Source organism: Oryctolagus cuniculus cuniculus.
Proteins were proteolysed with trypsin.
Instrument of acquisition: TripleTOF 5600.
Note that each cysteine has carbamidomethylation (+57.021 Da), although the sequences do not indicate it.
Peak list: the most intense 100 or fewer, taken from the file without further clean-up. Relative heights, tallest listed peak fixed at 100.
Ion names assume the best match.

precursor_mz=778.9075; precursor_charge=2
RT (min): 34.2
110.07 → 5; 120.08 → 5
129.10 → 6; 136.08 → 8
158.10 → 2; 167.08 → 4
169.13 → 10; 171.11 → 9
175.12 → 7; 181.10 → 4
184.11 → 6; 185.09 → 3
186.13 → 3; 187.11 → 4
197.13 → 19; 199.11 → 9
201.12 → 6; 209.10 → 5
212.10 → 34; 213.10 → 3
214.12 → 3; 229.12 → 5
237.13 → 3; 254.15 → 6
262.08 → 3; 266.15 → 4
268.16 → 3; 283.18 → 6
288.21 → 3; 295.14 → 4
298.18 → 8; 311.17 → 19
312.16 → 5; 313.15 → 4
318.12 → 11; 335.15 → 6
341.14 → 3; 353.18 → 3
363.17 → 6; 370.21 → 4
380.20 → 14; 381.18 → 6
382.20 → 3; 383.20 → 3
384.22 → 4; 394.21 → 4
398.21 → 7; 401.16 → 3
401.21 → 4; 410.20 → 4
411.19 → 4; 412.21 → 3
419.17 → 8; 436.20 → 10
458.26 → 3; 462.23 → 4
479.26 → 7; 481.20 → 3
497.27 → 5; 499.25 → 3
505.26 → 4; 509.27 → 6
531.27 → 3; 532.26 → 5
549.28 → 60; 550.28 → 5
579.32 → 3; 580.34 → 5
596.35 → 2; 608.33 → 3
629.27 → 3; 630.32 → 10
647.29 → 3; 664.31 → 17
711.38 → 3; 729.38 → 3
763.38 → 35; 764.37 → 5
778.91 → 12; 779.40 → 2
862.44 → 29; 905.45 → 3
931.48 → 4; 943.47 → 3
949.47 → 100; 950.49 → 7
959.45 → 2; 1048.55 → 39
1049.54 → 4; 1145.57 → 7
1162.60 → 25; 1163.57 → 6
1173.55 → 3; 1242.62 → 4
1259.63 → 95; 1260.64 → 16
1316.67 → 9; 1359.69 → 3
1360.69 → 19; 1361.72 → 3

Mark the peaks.
a2 (169.13), int PT-CO (171.11), y1 (175.12), int NV-CO (186.13), b2 (197.13), int PT (199.11), int DL-CO (201.12), int PN (212.10), int NV (214.12), int DL (229.12), int TC (262.08), int TPN-H2O (295.14), b3 (298.18), int PNV (311.17), int TPN (313.15), y2-NH3 (318.12), y2 (335.15), int PNVS (398.21), y3-NH3 (419.17), y3 (436.20), int PNVSV (497.27), b5 (509.27), y4-H2O (531.27), y4-NH3 (532.26), y4 (549.28), y4 iso1 (550.28), b6 (608.33), y11^2 (630.32), y5-NH3 (647.29), y5 (664.31), y13^2 (729.38), y6 (763.38), precursor^2 (778.91), precursor^2 iso1 (779.40), y7 (862.44), y8-H2O (931.48), y8 (949.47), y9 (1048.55), y10-NH3 (1145.57), y10 (1162.60), y11-NH3 (1242.62), y11 (1259.63), y11 iso1 (1260.64), y12 (1360.69)

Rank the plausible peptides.
1. VPTPNVSVVDLTCR (confidence 99%)

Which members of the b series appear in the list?
b2, b3, b5 and b6.

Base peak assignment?
The peak at m/z 949.47 is the ion y8, which here means the last 8 residues (SVVDLTCR), charge 1+.